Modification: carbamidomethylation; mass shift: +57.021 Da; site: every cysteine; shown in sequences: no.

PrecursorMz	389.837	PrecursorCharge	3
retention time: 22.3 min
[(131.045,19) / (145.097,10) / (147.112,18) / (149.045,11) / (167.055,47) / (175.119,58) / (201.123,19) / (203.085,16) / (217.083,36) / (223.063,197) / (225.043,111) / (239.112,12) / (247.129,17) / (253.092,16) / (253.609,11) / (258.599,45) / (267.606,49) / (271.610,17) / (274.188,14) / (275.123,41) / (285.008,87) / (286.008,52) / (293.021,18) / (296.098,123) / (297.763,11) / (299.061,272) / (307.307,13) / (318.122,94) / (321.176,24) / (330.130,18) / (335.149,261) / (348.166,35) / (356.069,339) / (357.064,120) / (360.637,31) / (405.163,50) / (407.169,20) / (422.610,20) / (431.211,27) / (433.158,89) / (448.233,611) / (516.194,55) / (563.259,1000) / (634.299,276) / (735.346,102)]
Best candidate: [+43.0058]-DHHTADLCR 85%
Calculated monoisotopic mass: 1166.4887 Da | Organism: Homo sapiens | Order not fixed by the main ion series: D1-H2
Matched peaks:
a1: 131.05
y1: 175.12
b3++: 217.08
internal HT: 239.11
internal HH-CO: 247.13
b4-H2O++: 258.60
b4++: 267.61
internal HH: 275.12
b2: 296.10
y2-NH3: 318.12
y2: 335.15
b6++: 360.64
a3: 405.16
y3-NH3: 431.21
b3: 433.16
y3: 448.23
b4-H2O: 516.19
y4: 563.26
y5: 634.30
y6: 735.35

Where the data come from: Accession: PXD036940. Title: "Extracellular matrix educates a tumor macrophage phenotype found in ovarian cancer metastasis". Sample: Homo sapiens. The sample: clinical group: ovarian cancer metastasis; extract: ECM enrichment, urea solubilization, trypsin digest. Proteins were proteolysed with trypsin. Spectrometer: Q Exactive.